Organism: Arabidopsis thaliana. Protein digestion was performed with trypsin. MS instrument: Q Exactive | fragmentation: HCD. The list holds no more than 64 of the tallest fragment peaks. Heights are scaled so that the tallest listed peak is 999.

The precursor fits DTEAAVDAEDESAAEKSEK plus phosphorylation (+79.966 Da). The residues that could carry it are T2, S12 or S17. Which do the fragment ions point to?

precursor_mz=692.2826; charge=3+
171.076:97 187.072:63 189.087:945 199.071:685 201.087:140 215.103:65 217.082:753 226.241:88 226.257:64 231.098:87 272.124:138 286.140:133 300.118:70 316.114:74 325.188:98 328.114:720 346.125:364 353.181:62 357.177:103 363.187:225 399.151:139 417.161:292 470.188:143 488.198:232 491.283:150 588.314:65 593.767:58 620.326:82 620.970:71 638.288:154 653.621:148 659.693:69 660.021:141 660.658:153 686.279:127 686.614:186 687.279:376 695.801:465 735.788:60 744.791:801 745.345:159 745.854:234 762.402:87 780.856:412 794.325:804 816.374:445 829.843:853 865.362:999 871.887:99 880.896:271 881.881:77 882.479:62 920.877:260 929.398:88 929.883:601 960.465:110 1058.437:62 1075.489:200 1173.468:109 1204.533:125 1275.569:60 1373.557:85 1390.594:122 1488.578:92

Site assignment: S12 (DTEAAVDAEDES(ph)AAEKSEK). The fragment evidence, y3 at 363.187, y4 at 491.283 and y7 at 762.402, agrees with S12 but not with S17. Looking at y14++ at 794.325, y15++ at 829.843 and y16++ at 865.362, the match is with S12, not with T2.

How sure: secure
Assignments: 187.072 is int(DA) | 189.087 is a2 | 199.071 is b2-H2O | 201.087 is int(EA) | 215.103 is int(VD) | 217.082 is b2 | 231.098 is int(TE) | 272.124 is int(EAA) | 286.140 is int(AVD) | 316.114 is int(DAE) | 328.114 is b3-H2O | 346.125 is b3 | 357.177 is int(AAVD) | 363.187 is y3 | 399.151 is b4-H2O | 417.161 is b4 | 470.188 is b5-H2O | 488.198 is b5 | 491.283 is y4 | 620.326 is y5 | 638.288 is y12-H3PO4++ | 686.279 is parent-H2O+++ | 686.614 is parent-NH3+++ | 687.279 is y12++ | 695.801 is y13-H3PO4++ | 735.788 is y13-H2O++ | 744.791 is y13++ | 762.402 is y7 | 780.856 is y15-H3PO4++ | 794.325 is y14++ | 816.374 is y16-H3PO4++ | 829.843 is y15++ | 865.362 is y16++ | 880.896 is y17-H3PO4++ | 920.877 is y17-H2O++ | 929.398 is y8 | 929.883 is y17++ | 960.465 is y9-H3PO4 | 1058.437 is y9 | 1075.489 is y10-H3PO4 | 1173.468 is y10 | 1204.533 is y11-H3PO4 | 1275.569 is y12-H3PO4 | 1373.557 is y12 | 1390.594 is y13-H3PO4 | 1488.578 is y13